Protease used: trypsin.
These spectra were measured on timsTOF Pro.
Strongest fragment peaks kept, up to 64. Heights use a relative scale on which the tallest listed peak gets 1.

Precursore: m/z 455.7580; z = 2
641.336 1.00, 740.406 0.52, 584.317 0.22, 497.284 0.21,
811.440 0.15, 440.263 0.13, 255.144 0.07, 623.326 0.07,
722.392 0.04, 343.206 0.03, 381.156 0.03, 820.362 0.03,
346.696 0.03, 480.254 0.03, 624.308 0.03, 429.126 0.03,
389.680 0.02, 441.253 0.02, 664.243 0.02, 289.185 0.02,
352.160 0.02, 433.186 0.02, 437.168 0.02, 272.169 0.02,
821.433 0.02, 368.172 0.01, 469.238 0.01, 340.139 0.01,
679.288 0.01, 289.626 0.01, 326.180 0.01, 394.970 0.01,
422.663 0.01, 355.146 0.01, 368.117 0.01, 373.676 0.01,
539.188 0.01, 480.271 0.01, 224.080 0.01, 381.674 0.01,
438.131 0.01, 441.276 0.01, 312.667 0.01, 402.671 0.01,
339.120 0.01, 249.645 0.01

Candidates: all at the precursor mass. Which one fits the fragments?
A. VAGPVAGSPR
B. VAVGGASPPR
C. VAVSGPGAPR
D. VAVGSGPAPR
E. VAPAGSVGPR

Answer: D (VAVGSGPAPR).

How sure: 99%
Fragment assignments: 255.144 [y2-NH3], 272.169 [y2], 326.180 [y3-NH3], 343.206 [y3], 440.263 [y4], 480.254 [y5-NH3], 497.284 [y5], 584.317 [y6], 623.326 [y7-H2O], 624.308 [y7-NH3], 641.336 [y7], 722.392 [y8-H2O], 740.406 [y8], 811.440 [y9]